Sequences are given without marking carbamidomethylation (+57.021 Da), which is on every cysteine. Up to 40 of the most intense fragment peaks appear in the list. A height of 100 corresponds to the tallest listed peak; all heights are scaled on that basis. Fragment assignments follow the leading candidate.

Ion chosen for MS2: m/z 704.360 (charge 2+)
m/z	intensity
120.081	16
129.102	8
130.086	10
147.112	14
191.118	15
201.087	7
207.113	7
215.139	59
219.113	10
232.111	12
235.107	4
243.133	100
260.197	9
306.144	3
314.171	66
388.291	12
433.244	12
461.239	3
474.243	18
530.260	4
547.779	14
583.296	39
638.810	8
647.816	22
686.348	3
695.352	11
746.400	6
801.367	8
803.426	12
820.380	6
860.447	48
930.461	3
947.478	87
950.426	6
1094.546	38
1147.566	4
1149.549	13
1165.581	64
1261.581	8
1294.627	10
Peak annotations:
mz,ion
120.08,F immonium
129.10,y1-H2O
130.09,y1-NH3
147.11,y1
191.12,int. AF-CO
201.09,int. EA
207.11,int. FS-CO
215.14,a2
219.11,int. AF
235.11,int. FS
243.13,b2
260.20,y2
306.14,int. AFS
314.17,b3
388.29,y3
433.24,a4
461.24,b4
474.24,y9(2+)
530.26,b5-H2O
547.78,y10(2+)
583.30,y11(2+)
638.81,y12-H2O(2+)
647.82,y12(2+)
695.35,precursor-H2O(2+)
746.40,y6
803.43,y7
860.45,y8
947.48,y9
1094.55,y10
1147.57,y11-H2O
1165.58,y11
1294.63,y12
Proposed sequence: IEAFSGGNEDKLK
Posterior probability: 99%
Matched intensity: 93%
Cleavages seen: 10 of 12
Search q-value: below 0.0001
Protein: Thioredoxin (NEZAVI_LOCUS3289, A0A9P0ECL2)
Position in protein: 86-98
Species: Nezara viridula
Measured neutral mass: 1406.705 Da
Order taken from the database: N8-D10

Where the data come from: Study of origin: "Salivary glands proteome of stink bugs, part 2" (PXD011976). Sample source (organism): Nezara viridula. Enzyme: trypsin. Acquired on Q Exactive Plus.